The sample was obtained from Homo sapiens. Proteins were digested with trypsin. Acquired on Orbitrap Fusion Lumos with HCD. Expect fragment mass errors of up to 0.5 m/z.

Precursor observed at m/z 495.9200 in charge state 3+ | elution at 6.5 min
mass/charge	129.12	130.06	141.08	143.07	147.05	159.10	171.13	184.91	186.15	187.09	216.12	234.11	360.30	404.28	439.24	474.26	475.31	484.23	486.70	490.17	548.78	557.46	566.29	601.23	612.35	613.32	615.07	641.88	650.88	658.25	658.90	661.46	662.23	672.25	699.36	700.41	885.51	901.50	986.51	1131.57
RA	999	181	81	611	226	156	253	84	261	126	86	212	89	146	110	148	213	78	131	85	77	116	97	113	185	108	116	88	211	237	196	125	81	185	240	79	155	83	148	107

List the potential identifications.
GKGEQTWSHAGISK, 99%

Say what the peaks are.
y1-H2O 129.12; y1 147.05; imm W 159.10; b2 186.15; y2-H2O 216.12; y2 234.11; y4 404.28; y5 475.31; prec-H2O^3 490.17; y10-H2O^2 548.78; b6 601.23; y6 612.35; y12-H2O^2 641.88; y12^2 650.88; b13-H2O^2 661.46; y7 699.36; y7 M+1 700.41; y8 885.51; y9 986.51